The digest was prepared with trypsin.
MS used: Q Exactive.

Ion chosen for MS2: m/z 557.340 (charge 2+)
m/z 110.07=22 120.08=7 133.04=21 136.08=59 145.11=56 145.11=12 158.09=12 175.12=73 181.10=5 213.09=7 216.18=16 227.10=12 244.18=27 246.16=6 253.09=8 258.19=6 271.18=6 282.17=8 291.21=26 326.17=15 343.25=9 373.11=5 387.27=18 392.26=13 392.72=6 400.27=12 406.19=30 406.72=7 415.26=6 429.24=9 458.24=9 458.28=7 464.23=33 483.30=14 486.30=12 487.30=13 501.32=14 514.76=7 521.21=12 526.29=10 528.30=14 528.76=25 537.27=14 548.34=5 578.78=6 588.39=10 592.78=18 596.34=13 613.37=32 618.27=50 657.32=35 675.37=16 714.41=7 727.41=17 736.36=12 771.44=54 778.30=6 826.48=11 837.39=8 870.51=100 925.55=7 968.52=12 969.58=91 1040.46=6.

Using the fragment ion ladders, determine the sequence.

The neutral mass calculated from the precursor m/z 557.340 and charge 2+ is 1112.665 Da.

From the C-terminus, the y series, with water plus one proton (19.018) as its origin:
y1 175.12: +156.10 = R
y3 387.27: +212.15 = a mass that would fit L/I + V
y5 613.37: +226.10 = a mass that would fit E + P
y6 714.41: +101.04 = T
y7 771.44: +57.03 = G
y8 870.51: +99.07 = V
Gap between the last y ion and the whole peptide (MH+): 243.16 = V with the terminal +144.10

We read the b series from the N-terminus, starting from a proton (1.007):
b1 244.18: +243.17 = V with the terminal +144.10
b2 343.25: +99.07 = V
b3 400.27: +57.02 = G
b4 501.32: +101.05 = T
b6 727.41: +226.09 = a mass that would fit E + P
b7 826.48: +99.07 = V
The gap from the last b ion to the whole peptide (MH+, less water) is 269.18, which corresponds to a mass that would fit L/I + R

Across the two ladders, b 826.48 to the complement of y 175.12: 113.08 = L/I

Sequence with mass gaps: [+144.1021]-VVGT<226.09>VLR. Any L could be I.

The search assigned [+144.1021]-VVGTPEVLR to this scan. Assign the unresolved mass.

226.09 = PE (calculated 226.095)
Peptide mass: 1112.668 Da (calculated).

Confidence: 0.99
Annotation: 145.11 = intact tag; 158.09 = y1-NH3; 175.12 = y1; 216.18 = a1; 244.18 = b1; 271.18 = y2-NH3; 326.17 = int. PEV; 343.25 = b2; 387.27 = y3; 400.27 = b3; 483.30 = b4-H2O; 501.32 = b4; 548.34 = precursor-H2O++; 596.34 = y5-NH3; 613.37 = y5; 714.41 = y6; 727.41 = b6; 771.44 = y7; 826.48 = b7; 870.51 = y8